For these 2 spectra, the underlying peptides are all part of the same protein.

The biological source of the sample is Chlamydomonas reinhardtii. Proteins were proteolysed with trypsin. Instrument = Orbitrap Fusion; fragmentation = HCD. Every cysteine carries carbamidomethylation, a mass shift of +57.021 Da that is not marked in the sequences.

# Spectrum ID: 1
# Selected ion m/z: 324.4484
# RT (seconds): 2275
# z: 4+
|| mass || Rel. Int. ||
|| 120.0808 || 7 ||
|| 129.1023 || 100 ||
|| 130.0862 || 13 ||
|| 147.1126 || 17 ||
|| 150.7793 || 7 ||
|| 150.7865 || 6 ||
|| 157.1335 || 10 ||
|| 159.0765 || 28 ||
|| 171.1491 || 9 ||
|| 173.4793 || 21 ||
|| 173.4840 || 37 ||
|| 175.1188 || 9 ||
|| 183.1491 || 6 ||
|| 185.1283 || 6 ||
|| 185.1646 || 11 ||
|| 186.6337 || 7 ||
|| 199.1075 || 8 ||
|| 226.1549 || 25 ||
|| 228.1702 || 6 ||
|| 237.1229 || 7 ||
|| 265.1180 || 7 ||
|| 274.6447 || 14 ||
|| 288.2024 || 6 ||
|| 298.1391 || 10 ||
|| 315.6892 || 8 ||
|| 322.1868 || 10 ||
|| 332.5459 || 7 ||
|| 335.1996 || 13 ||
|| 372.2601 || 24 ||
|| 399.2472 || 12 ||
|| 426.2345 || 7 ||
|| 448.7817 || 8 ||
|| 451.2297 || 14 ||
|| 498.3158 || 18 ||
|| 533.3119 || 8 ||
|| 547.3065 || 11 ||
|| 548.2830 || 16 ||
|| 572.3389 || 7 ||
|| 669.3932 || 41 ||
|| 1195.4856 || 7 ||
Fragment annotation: y1 147.11, y3 372.26, y3++ 186.63, y5 572.34, y6 669.39, y6++ 335.20, y7++ 399.25, y8++ 448.78, y9++ 498.32, y9+++ 332.55, y1-H2O 129.10, y1-NH3 130.09, a2 159.08, PEA internal 298.14, KPEA internal 426.23
What it could be:
  DALVVKPEAPKK, 99%

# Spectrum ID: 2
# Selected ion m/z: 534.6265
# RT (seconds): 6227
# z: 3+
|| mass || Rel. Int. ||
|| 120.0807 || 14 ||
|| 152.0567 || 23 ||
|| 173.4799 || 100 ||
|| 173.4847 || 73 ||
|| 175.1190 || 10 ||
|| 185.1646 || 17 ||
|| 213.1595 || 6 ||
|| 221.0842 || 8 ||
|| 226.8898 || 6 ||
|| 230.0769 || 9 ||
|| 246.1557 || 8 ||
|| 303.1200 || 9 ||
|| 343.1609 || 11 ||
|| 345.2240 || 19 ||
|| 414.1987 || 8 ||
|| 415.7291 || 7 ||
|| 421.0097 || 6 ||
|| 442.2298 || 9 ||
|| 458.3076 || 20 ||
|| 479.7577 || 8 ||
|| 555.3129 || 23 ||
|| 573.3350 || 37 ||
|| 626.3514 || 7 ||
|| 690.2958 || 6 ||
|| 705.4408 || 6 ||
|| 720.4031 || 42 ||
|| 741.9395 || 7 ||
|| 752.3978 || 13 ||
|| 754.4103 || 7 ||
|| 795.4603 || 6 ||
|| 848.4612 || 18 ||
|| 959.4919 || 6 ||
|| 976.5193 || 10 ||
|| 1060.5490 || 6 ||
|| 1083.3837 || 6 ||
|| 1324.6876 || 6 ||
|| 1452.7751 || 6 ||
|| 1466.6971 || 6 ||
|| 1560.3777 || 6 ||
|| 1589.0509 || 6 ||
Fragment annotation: y1 175.12, y2 246.16, y3 345.22, y4 458.31, y5 573.34, y6 720.40, y7 848.46, y8 976.52, b2 213.16, b4 442.23, b5 555.31, b6 626.35, b7 754.41, y7-H2O++ 415.73, y8-NH3 959.49, y8-H2O++ 479.76, a2 185.16, DN internal 230.08, DNL internal 343.16, DNLA internal 414.20, immonium F 120.08
What it could be:
  LVDNLAQQFDIVAR, 99%

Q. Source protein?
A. Adenylosuccinate synthetase, chloroplastic (PURA, A8IW34).

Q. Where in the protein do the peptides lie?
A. LVDNLAQQFDIVAR (51-64), DALVVKPEAPKK (452-463).

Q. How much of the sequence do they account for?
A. 6% (26 of 463 residues).